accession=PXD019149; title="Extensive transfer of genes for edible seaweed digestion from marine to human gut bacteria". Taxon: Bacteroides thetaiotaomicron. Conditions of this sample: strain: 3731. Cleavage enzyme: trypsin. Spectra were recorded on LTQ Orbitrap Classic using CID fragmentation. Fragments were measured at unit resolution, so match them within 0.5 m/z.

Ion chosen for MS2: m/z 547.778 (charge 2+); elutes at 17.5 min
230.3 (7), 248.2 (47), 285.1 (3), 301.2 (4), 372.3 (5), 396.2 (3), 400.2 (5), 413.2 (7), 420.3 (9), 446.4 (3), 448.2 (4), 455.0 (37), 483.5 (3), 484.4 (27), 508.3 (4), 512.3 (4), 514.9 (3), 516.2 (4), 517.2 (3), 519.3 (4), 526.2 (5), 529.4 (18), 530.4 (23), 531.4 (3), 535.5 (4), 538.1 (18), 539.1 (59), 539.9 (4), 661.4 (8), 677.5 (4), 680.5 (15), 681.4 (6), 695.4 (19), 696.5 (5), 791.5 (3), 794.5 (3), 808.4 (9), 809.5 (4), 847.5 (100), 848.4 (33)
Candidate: ADNVFKGDTK
Estimated confidence: 99%
Share of listed intensity explained: 69% | Backbone bonds with an ion: 6 of 9 | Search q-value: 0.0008 | Observed mass: 1093.541 Da
Labelled peaks:
847.5  b8
539.1  precursor-H2O++
248.2  y2
455.0  y8++
848.4  b8 isotope
530.4  y5-H2O or b5-NH3
695.4  y6
420.3  y4
230.3  y2-H2O
372.3  a4
400.2  b4
696.5  y6 isotope
512.3  y9++
301.2  b3
677.5  y6-H2O
519.3  a5
794.5  y7